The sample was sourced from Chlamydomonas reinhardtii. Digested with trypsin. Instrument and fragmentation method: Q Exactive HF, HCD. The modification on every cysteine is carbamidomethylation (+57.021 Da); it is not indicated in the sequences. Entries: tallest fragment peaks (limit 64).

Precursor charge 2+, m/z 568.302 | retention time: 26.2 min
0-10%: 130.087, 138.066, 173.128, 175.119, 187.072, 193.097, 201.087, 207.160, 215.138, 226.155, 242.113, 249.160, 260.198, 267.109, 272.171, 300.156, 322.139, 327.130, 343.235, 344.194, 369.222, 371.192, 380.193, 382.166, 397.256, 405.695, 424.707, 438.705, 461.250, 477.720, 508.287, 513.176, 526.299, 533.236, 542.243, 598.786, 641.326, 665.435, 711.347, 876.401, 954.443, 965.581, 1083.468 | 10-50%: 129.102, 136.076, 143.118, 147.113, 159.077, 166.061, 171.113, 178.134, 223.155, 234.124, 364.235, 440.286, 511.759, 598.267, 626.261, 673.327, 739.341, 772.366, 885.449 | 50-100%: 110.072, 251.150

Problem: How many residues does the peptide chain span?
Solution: Residue count: 9.

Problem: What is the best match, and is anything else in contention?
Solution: LHIMDEHLK
Confidence: firm

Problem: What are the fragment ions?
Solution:
m/z 110.072: imm H
m/z 129.102: y1-H2O
m/z 130.087: y1-NH3
m/z 147.113: y1
m/z 223.155: a2
m/z 251.150: b2
m/z 260.198: y2
m/z 267.109: internal EH
m/z 364.235: b3
m/z 380.193: internal EHL
m/z 397.256: y3
m/z 438.705: b7++
m/z 508.287: y4-H2O
m/z 511.759: y8++
m/z 513.176: internal MDEH
m/z 526.299: y4
m/z 641.326: y5
m/z 711.347: a6
m/z 739.341: b6
m/z 772.366: y6
m/z 876.401: b7
m/z 885.449: y7
Likely interfering peptide: AVEAVPKPPVK, charge 2, m/z 567.85; its peaks: b2 171.113, b3 300.156, y3 343.235, b4 371.192, y4 440.286, y6 665.435